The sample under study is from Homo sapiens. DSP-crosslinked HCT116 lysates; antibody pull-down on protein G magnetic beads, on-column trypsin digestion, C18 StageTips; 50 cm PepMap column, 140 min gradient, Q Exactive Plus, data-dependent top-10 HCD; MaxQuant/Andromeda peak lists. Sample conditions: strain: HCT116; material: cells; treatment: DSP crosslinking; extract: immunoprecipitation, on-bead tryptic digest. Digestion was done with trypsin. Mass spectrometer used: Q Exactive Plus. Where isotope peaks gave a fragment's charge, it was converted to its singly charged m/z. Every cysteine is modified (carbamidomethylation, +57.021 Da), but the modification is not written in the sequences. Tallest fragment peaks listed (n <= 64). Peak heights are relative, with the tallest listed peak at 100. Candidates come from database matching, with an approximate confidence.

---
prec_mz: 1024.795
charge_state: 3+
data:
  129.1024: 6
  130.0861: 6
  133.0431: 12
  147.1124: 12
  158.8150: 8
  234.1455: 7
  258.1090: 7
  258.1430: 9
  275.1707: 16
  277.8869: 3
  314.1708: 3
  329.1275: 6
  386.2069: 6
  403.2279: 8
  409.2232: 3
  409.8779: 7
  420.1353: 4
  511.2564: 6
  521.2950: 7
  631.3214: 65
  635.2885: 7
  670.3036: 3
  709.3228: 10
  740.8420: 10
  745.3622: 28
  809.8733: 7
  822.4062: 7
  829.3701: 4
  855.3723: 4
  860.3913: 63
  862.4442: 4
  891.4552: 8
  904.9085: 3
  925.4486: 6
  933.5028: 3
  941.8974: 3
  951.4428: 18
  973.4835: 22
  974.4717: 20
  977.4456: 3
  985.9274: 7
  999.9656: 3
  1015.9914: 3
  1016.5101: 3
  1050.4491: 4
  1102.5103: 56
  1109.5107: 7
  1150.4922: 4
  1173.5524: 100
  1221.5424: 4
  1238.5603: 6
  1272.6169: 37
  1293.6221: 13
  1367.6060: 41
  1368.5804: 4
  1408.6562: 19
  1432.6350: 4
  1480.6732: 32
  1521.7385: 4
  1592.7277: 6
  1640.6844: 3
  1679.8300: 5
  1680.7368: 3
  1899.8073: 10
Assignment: ASHLGNELEGTEELCCVAELDNPMQQK
How sure: 99%
Chemical formula: C125H202N36O48S3
Bond coverage: 19 of 26
From protein: Phospholipid transfer protein C2CD2L (C2CD2L, O14523)
Species: Homo sapiens
Neutral mass: 3071.363 Da
Assigned peaks: 1173.55 y10, 631.32 y5, 860.39 y7, 1102.51 y9, 1367.61 b13, 1272.62 y11, 1480.67 b14, 745.36 y6, 973.48 y8, 951.44 b9, 275.17 y2, 133.04 C(cam) immonium, 147.11 y1, 740.84 b14(2+), 709.32 b7, 1899.81 b17, 258.14 y2-NH3, 403.23 y3, 822.41 b8, 1109.51 b11, 985.93 b18(2+), 129.10 y1-H2O, 1238.56 b12, 130.09 y1-NH3, 386.21 y3-NH3, 420.14 int CCV, 1432.64 y12, 1221.54 b22(2+), 1050.45 b19(2+), 941.90 b17-NH3(2+), 409.22 b4, 314.17 int AEL